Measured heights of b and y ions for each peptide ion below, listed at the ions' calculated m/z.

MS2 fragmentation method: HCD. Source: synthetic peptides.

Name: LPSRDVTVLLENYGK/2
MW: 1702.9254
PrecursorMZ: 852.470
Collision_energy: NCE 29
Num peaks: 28
147.113 82 y(1)
204.134 93 y(2)
367.198 95 y(3)
434.748 21 b(8)^2
454.277 12 b(4)
481.241 81 y(4)
491.290 22 b(9)^2
547.832 10 b(10)^2
569.304 21 b(5)
610.283 48 y(5)
612.353 17 b(11)^2
668.373 15 b(6)
669.375 23 b(12)^2
723.367 34 y(6)
750.906 14 b(13)^2
769.420 11 b(7)
779.417 7 b(14)^2
795.928 25 y(14)^2
836.451 37 y(7)
868.489 72 b(8)
935.520 9 y(8)
981.573 100 b(9)
1036.567 8 y(9)
1094.657 55 b(10)
1223.699 83 b(11)
1337.742 60 b(12)
1500.806 33 b(13)
1557.827 22 b(14)

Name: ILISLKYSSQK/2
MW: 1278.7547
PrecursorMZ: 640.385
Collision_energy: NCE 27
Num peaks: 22
147.113 11 y(1)
227.175 74 b(2)
275.171 2 y(2)
340.259 11 b(3)
362.203 5 y(3)
427.292 11 b(4)
449.235 8 y(4)
470.759 16 y(8)^2
527.301 100 y(9)^2
540.376 4 b(5)
583.843 47 y(10)^2
612.299 23 y(5)
668.471 3 b(6)
740.394 27 y(6)
831.534 3 b(7)
853.478 16 y(7)
918.566 3 b(8)
940.510 63 y(8)
1005.598 2 b(9)
1053.594 58 y(9)
1133.656 4 b(10)
1166.678 4 y(10)

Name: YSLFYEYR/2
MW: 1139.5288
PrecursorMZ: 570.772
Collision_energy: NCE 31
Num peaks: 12
175.119 8 y(1)
251.103 35 b(2)
338.182 29 y(2)
364.187 5 b(3)
389.182 2 y(5)^2
445.724 2 y(6)^2
467.225 17 y(3)
511.255 2 b(4)
630.288 79 y(4)
777.357 100 y(5)
890.441 63 y(6)
977.473 47 y(7)

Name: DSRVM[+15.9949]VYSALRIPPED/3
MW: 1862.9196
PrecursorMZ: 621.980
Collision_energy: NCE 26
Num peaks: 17
134.045 20 y(1)
303.139 6 b(5)^2
352.673 5 b(6)^2
360.140 16 y(3)
457.193 41 y(4)
477.721 6 b(8)^2
570.277 5 y(5)
605.271 9 b(5)
647.832 39 b(11)^2
704.374 100 b(12)^2
726.378 5 y(6)
752.901 15 b(13)^2
753.387 10 y(13)^2
839.462 14 y(7)
865.948 40 b(15)^2
910.499 6 y(8)
997.531 14 y(9)

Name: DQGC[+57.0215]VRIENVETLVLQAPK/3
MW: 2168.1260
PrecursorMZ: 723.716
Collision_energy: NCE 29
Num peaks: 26
147.113 31 y(1)
244.093 57 b(2)
244.166 45 y(2)
301.114 7 b(3)
315.203 26 y(3)
384.753 4 y(7)^2
415.203 4 b(7)^2
443.261 16 y(4)
479.724 5 b(8)^2
536.746 31 b(9)^2
556.345 50 y(5)
586.280 31 b(10)^2
650.801 11 b(11)^2
655.414 59 y(6)
701.325 11 b(12)^2
768.498 36 y(7)
805.467 11 y(14)^2
807.401 6 b(14)^2
829.398 8 b(7)
855.001 19 y(15)^2
869.545 51 y(8)
935.017 12 y(16)^2
963.527 100 y(17)^2
998.588 40 y(9)
1072.484 24 b(9)
1171.552 15 b(10)

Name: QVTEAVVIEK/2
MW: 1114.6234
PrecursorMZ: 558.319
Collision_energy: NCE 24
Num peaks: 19
147.113 11 y(1)
228.134 36 b(2)
276.155 17 y(2)
329.182 4 b(3)
389.239 25 y(3)
394.232 2 y(7)^2
444.755 42 y(8)^2
458.225 1 b(4)
488.308 43 y(4)
494.290 2 y(9)^2
529.262 1 b(5)
587.376 38 y(5)
628.330 2 b(6)
658.413 64 y(6)
727.398 2 b(7)
787.456 32 y(7)
888.504 100 y(8)
969.525 1 b(9)
987.572 5 y(9)